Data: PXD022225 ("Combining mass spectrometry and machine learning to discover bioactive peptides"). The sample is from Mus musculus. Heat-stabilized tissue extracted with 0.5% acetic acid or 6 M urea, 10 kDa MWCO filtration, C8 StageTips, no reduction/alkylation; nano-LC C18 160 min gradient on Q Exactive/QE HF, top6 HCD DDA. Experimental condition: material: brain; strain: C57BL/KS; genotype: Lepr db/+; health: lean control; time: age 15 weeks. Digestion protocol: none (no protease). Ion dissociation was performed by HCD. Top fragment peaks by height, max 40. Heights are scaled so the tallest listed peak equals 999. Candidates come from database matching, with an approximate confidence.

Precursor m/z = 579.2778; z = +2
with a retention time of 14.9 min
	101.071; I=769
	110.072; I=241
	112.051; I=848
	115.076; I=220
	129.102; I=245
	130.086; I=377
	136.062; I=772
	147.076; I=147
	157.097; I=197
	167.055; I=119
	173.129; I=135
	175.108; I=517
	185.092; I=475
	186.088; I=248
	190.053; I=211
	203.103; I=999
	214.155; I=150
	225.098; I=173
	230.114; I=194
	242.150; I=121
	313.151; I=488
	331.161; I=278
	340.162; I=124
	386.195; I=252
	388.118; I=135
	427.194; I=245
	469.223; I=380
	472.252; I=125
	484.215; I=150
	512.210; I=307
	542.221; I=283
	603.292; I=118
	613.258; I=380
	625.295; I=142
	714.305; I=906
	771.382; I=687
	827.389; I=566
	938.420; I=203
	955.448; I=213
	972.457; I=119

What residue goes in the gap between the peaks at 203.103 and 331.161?
Taking the difference yields 128.058, in agreement with glutamine (Q), residue mass 128.059.

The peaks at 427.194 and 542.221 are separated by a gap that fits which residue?
Gap of 115.027 observed, consistent with residue mass 115.027 for aspartate (D).

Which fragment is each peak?
340.162  y3
427.194  y4
542.221  y5
613.258  y6
714.305  y7
827.389  y8
203.103  b2
331.161  b3
955.448  b9
185.092  b2-H2O
313.151  b3-H2O
938.420  b9-NH3
469.223  b9-H2O++
175.108  a2
214.155  QL-CO internal
225.098  SH internal
230.114  TQ internal
242.150  QL internal
101.071  immonium Q
110.072  immonium H

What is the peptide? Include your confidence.
TTQLTADSHPS
Reliability: 99%

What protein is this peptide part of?
DnaJ homolog subfamily C member 5 (Dnajc5, P60904), residues 181 to 191.

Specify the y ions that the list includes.
y3, y4, y5, y6, y7 and y8.

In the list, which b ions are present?
b2, b3 and b9.